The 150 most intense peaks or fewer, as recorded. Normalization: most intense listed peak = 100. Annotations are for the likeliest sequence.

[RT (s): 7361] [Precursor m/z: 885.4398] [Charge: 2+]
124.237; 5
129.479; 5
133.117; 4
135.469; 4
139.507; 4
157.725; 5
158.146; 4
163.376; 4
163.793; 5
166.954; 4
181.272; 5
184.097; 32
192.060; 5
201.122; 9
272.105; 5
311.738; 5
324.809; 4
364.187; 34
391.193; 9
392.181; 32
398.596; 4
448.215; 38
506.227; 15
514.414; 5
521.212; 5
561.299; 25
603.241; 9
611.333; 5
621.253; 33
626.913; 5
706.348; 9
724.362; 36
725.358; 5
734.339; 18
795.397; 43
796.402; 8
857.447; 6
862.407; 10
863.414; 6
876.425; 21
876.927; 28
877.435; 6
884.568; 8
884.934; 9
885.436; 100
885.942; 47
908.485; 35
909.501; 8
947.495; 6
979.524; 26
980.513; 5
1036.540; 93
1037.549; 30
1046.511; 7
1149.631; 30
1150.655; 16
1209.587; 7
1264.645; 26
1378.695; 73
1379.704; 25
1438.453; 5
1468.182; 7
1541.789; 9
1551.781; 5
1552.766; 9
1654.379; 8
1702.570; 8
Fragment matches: y3 = 391.193, y4 = 448.215, y5 = 561.299, y6 = 724.362, y7 = 795.397, y8 = 908.485, y9 = 979.524, y10 = 1036.540, y11 = 1149.631, y12 = 1264.645, y13 = 1378.695, y14 = 1541.789, b2 = 392.181, b3 = 506.227, b4 = 621.253, b5 = 734.339, b7 = 862.407, b9 = 1046.511, b10 = 1209.587, y6-H2O = 706.348, b4-H2O = 603.241, a1 = 201.122, a2 = 364.187, p-H2O²⁺ = 876.425, p-NH3²⁺ = 876.927, p²⁺ = 885.436, y7 13C = 796.402, b7 13C = 863.414, p-NH3²⁺ 13C = 877.435, p²⁺ 13C = 885.942, y10 13C = 1037.549, y13 13C = 1379.704
Ranked matches:
1) K[+100.0160]YNDLGALAYLGSER (strong, 90%)
Modified residues: succinylation on K1 | Molecular formula: C78H120N20O27 | Precursor mass error: +1.1 ppm | From protein: Rotenone-insensitive NADH-ubiquinone oxidoreductase, mitochondrial (NDI1, P32340) | Protein positions: 440-454 | Protein's organism: Saccharomyces cerevisiae | Measured neutral mass: 1768.865 Da | Specificity: one end was not made by the enzyme | Order taken from the database: S13-R15

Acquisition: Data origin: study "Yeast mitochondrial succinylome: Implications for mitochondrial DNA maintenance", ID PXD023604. The biological source of the sample is Saccharomyces cerevisiae. Mitoplast proteins acetone-precipitated, reduced, alkylated, trypsin-digested, oxidised with H2O2, C18 SPE; 5% kept for protein background, 95% enriched with anti-succinyllysine antibody resin; LC-MS/MS on LTQ Orbitrap Elite. Sample details: material: mitochondria (mitoplasts); genotype: wild type; extract: anti-succinyllysine enrichment. Cleaved with trypsin. Recorded with HCD fragmentation (instrument: LTQ Orbitrap Elite).